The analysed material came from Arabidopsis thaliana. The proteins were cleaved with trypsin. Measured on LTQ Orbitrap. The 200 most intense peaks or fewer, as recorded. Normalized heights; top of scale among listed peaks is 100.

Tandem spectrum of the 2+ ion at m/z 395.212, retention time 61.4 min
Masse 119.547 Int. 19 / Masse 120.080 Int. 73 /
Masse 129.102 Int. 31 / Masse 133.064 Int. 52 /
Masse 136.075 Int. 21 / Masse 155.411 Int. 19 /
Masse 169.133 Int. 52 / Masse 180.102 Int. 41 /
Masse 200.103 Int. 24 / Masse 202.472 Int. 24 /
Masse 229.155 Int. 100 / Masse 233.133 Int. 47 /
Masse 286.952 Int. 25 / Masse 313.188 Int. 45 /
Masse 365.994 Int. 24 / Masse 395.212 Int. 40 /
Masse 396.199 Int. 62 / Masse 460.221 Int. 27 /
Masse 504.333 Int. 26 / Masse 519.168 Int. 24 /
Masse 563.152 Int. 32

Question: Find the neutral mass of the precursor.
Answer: 788.409 Da, found by subtracting 1.00728 from the m/z and multiplying the difference by 2.

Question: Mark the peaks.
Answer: 229.155 = y2+, 200.103 = b2+, 313.188 = b3+, 460.221 = b4+, 395.212 = parent++

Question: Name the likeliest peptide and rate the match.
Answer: AQLM[+15.9949]TPL - 98%

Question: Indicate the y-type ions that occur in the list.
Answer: y2.

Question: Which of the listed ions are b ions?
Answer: b2, b3 and b4.